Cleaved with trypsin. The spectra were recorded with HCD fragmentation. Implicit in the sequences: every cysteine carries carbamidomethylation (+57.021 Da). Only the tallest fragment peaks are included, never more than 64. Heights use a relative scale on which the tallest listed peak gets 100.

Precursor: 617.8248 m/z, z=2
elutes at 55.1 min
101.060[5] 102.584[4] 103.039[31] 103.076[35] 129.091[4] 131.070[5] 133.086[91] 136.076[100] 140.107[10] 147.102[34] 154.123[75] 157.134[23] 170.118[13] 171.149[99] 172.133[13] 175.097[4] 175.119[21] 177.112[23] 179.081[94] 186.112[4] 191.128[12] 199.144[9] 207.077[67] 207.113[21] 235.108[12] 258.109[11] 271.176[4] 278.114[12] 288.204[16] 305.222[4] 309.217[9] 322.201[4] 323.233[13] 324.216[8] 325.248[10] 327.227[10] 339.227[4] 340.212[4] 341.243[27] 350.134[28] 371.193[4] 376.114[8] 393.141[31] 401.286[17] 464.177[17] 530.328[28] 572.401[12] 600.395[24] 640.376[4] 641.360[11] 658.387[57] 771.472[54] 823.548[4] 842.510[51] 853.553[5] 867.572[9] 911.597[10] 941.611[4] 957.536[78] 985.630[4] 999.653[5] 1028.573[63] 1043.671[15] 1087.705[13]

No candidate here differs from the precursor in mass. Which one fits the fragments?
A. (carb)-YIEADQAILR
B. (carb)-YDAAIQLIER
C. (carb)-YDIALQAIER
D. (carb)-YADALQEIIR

Which one? D, (carb)-YADALQEIIR. Count the b and y ions that match: 5 for A, 9 for B, 3 for C and 13 for D.

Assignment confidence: 0.85
Interpreted peaks: 136.076 [Y immonium], 179.081 [a(1)], 957.536 [y(8)], 207.077 [b(1)], 1028.573 [y(9)], 658.387 [y(5)], 771.472 [y(6)], 842.510 [y(7)], 393.141 [b(3)], 530.328 [y(4)], 175.119 [y(1)], 401.286 [y(3)], 464.177 [b(4)], 288.204 [y(2)], 278.114 [b(2)], 258.109 [QE internal], 641.360 [y(5)-NH3], 371.193 [LQE internal], 640.376 [y(5)-H2O], 271.176 [y(2)-NH3]